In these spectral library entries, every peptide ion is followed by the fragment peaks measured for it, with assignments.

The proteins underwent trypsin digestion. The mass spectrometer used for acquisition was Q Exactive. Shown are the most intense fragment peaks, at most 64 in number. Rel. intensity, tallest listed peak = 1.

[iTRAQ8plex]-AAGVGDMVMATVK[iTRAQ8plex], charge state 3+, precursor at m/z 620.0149
[775.418, 1.00] b6 / [451.313, 0.95] y1 / [104.053, 0.76] M immonium / [906.457, 0.64] b7 / [1005.524, 0.31] b8 /
[651.428, 0.30] y3 / [376.244, 0.28] b1 / [136.075, 0.28] / [507.286, 0.27] / [550.382, 0.27] y2 /
[201.183, 0.26] / [504.301, 0.23] b3 / [436.250, 0.20] / [219.192, 0.19] / [447.281, 0.17] b2 /
[722.463, 0.17] y4 / [305.206, 0.16] cleaved tag / [110.071, 0.16] / [145.109, 0.16] / [223.200, 0.16] /
[143.100, 0.16] / [853.511, 0.15] y5 / [205.190, 0.15] / [221.193, 0.15] / [203.183, 0.14] /
[603.368, 0.13] b4 / [147.108, 0.12] / [139.086, 0.10] / [173.128, 0.10] / [175.119, 0.10] /
[261.099, 0.08] / [388.212, 0.08] / [166.101, 0.08] / [302.189, 0.08] / [149.116, 0.08] /
[101.071, 0.08] / [141.093, 0.07] / [286.119, 0.05] internal MAT-H2O / [203.121, 0.05] / [161.110, 0.05] /
[141.102, 0.04] / [774.415, 0.04] / [660.388, 0.04] b5 / [905.457, 0.04] / [157.096, 0.04] internal GV /
[575.374, 0.04] a4 / [450.310, 0.04] / [203.084, 0.04] internal MA / [145.099, 0.04] / [129.102, 0.04] internal GV-CO /
[183.112, 0.04] / [175.089, 0.04] internal MA-CO / [155.117, 0.04] / [723.458, 0.03] / [259.093, 0.03] /
[854.504, 0.03] / [130.086, 0.03] / [255.085, 0.03] / [633.339, 0.03] / [835.484, 0.03] y5-H2O /
[800.436, 0.03] / [304.131, 0.03] internal MAT / [1029.510, 0.03] / [704.446, 0.03] y4-H2O
Match confidence: near certain

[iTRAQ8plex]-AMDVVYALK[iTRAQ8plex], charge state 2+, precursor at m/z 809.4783
[201.183, 1.00] / [622.314, 0.69] b3 / [219.193, 0.62] / [376.248, 0.57] b1 / [451.315, 0.47] y1 /
[721.381, 0.44] b4 / [143.100, 0.43] / [820.452, 0.37] b5 / [145.109, 0.37] / [1313.739, 0.29] /
[136.076, 0.29] Y immonium / [434.253, 0.24] / [175.119, 0.22] / [305.209, 0.20] cleaved tag / [110.071, 0.20] /
[147.107, 0.18] / [166.102, 0.17] / [983.502, 0.16] b6 / [1069.591, 0.16] / [564.397, 0.16] y2 /
[141.102, 0.16] / [635.437, 0.15] y3 / [507.286, 0.14] b2 / [1054.543, 0.14] b7 / [798.497, 0.13] y4 /
[161.110, 0.13] / [261.099, 0.12] / [259.093, 0.12] / [821.445, 0.11] / [188.111, 0.11] /
[165.117, 0.10] / [1167.619, 0.09] b8 / [145.100, 0.08] / [1312.735, 0.07] / [205.189, 0.06] /
[547.339, 0.06] / [323.219, 0.06] / [139.086, 0.06] / [1311.720, 0.05] / [129.102, 0.05] /
[897.566, 0.05] y5 / [418.293, 0.05] / [996.639, 0.05] y6 / [693.386, 0.05] a4 / [163.111, 0.04] /
[162.094, 0.04] / [104.053, 0.04] M immonium / [348.252, 0.04] a1 / [169.096, 0.04] / [792.434, 0.04] /
[304.230, 0.04] / [1466.708, 0.04] / [233.129, 0.04] / [159.091, 0.04] / [223.201, 0.04] /
[214.118, 0.04] / [283.142, 0.03] / [361.182, 0.03] / [450.312, 0.03] / [101.071, 0.03] /
[221.192, 0.03] / [375.244, 0.03] / [242.148, 0.03] / [183.149, 0.03]
Match confidence: near certain

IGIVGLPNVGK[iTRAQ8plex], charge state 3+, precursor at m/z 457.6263
[508.334, 1.00] y2 / [212.102, 0.60] / [451.313, 0.53] y1 / [201.183, 0.46] / [219.193, 0.32] /
[327.201, 0.30] internal GIVG / [440.287, 0.28] b5 / [266.148, 0.24] / [143.117, 0.22] a2 / [270.180, 0.21] internal GIV /
[607.404, 0.21] y3 / [376.246, 0.18] / [412.291, 0.18] a5 / [239.175, 0.17] / [171.112, 0.17] b2 /
[203.183, 0.16] / [305.209, 0.14] cleaved tag / [341.218, 0.14] / [538.344, 0.14] / [143.100, 0.14] /
[221.193, 0.13] / [167.081, 0.12] / [225.160, 0.12] / [157.097, 0.07] / [147.108, 0.07] /
[166.101, 0.06] / [507.333, 0.06] / [525.375, 0.06] a6 / [338.244, 0.06] / [184.108, 0.06] /
[228.133, 0.06] / [205.189, 0.06] / [223.200, 0.06] / [145.110, 0.06] / [475.313, 0.06] /
[395.264, 0.06] / [284.195, 0.05] b3 / [576.362, 0.05] / [558.351, 0.05] / [548.363, 0.05] /
[418.289, 0.05] / [274.686, 0.05] / [299.206, 0.05] / [721.438, 0.05] y4 / [110.071, 0.05] /
[313.223, 0.05] / [139.086, 0.05] / [705.420, 0.05] / [185.164, 0.04] / [355.268, 0.04] /
[211.179, 0.04] / [129.102, 0.04] / [553.372, 0.04] b6 / [145.099, 0.04] / [474.307, 0.04] /
[351.166, 0.04] / [454.299, 0.04] / [311.170, 0.04] internal PNV / [214.117, 0.04] / [130.086, 0.04]
Match confidence: near certain